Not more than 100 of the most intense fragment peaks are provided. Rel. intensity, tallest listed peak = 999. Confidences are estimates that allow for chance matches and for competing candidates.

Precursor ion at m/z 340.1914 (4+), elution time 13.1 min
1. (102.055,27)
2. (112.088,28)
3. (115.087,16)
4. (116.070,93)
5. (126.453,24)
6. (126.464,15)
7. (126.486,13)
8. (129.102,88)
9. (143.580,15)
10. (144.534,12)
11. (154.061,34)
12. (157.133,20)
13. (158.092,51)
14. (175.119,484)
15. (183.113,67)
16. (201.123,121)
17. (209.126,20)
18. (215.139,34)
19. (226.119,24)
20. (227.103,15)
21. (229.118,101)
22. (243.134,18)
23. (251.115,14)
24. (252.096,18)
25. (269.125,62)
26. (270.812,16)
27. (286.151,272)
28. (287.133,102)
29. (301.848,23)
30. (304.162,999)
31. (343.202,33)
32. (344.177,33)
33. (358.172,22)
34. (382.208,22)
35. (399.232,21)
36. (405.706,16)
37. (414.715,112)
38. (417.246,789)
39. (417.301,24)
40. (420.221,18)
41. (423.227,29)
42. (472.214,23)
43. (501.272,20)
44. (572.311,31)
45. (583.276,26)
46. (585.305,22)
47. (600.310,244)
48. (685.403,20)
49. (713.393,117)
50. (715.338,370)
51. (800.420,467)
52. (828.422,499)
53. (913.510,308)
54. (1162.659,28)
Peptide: LDKDREAILER - firm
Modified residues: none; Molecular formula: C57H100N18O20; Error: +0.3 ppm; Cleavages seen: 6 of 10; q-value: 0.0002; Source protein: KOW domain-containing protein (SMACR_07803, A0A8S8ZH19); Residues: 207-217; Precursor neutral mass: 1356.736 Da
Peak assignments: 175.119 y1, 304.162 y2, 417.246 y3, 209.126 y3++, 501.272 y8++, 229.118 b2, 828.422 b7, 414.715 b7++, 158.092 y1-NH3, 286.151 y2-H2O, 287.133 y2-NH3, 143.580 y2-H2O++, 399.232 y3-H2O, 405.706 b7-H2O++, 201.123 a2, 215.139 internal LE-CO, 243.134 internal LE, 472.214 internal DREA, 102.055 Imm-E, 112.088 Imm-R-NH3

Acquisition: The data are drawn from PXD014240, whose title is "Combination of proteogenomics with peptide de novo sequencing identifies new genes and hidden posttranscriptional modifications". The origin of the sample is Sordaria macrospora. Sample conditions: strain: R19027 (wild type); genotype: wild type; genome: PRJNA391581; material: mycelium; time: 7 days; medium: BMM liquid medium; method: trypsin digestion, pH 8. The proteins underwent trypsin digestion.